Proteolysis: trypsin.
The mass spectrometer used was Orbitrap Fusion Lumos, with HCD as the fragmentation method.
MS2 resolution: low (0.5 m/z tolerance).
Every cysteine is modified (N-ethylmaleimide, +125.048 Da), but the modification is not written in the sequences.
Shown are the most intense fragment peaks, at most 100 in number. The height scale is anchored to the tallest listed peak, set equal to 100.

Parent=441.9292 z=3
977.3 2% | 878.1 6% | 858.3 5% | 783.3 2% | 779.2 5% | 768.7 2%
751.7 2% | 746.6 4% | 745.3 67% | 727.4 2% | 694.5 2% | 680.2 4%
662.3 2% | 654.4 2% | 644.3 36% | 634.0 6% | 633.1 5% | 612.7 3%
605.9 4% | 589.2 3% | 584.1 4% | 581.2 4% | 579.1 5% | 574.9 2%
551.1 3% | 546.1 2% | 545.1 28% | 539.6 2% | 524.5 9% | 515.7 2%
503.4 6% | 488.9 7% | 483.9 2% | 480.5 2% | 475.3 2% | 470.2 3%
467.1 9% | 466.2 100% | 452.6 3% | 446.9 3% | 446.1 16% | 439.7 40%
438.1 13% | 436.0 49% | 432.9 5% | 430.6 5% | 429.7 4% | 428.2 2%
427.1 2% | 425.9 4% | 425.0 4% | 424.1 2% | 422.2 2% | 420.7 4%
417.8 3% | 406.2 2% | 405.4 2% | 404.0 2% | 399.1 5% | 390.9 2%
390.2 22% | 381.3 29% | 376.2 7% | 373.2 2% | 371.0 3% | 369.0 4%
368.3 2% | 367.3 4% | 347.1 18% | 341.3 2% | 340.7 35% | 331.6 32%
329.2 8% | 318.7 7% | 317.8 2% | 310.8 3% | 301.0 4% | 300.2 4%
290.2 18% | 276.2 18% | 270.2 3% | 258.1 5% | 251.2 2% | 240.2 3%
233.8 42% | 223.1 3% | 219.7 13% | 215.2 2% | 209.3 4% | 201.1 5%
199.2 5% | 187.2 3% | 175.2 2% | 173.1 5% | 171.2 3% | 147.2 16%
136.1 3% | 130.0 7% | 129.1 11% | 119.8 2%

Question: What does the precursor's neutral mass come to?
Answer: 1322.766 Da; that is (m/z − 1.00728) times 3.

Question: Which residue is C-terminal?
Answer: The residue is lysine (K).

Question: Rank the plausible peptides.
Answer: RTAHITVVVAEK
Probability correct: 99%
Also possible: none found

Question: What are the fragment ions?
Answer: a1 or y1-H2O at 129.1, y1 at 147.2, b4(2+) at 233.8, y2 at 276.2, b5(2+) at 290.2, b6-H2O(2+) at 331.6, b6(2+) at 340.7, y3 at 347.1, b7-H2O(2+) at 381.3, b7(2+) or y11(3+) at 390.2, parent-H2O(3+) at 436.0, a4 at 438.1, b8(2+) at 439.7, y4 at 446.1, y4 13C at 446.9, b4 at 466.2, b4 13C at 467.1, b10(2+) or y10-H2O(2+) at 524.5, y5 at 545.1, y5 13C at 546.1, y6 at 644.3, y7 at 745.3

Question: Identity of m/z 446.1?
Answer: m/z 446.1 is identified as y4, representing the last 4 residues (VAEK), charge 1+.

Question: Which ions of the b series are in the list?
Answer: b4, b5, b6 and b8.